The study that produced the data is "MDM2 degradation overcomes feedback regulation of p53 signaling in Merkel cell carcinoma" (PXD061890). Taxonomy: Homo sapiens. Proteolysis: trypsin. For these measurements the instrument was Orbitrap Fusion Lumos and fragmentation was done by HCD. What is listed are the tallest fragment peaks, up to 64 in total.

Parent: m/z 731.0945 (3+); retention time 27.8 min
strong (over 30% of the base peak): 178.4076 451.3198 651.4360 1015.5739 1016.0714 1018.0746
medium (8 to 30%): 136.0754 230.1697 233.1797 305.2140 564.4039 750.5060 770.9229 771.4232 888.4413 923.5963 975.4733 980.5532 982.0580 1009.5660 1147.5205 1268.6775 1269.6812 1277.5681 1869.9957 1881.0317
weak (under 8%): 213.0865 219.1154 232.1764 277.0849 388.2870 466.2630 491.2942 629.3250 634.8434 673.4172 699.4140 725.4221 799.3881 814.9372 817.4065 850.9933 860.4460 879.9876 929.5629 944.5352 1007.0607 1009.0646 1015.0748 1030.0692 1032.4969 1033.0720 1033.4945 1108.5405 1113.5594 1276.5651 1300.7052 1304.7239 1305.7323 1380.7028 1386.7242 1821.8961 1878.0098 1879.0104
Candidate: [TMTpro]-WK[TMTpro]PPQGTDSIK[TMTpro] with a sodium ion in place of a proton (+21.982 Da); the site is not settled
Est. probability: 90%
Protein's organism: Homo sapiens
Neutral mass: 2190.262 Da
Fragment ions:
305.2140	intact tag
451.3198	y1
491.2942	b1
564.4039	y2
634.8434	y9^2
651.4360	y3
725.4221	prec-NH3^3
770.9229	b8^2
771.4232	y4-NH3
850.9933	y10^2
923.5963	b2
1268.6775	y9
1269.6812	y9+i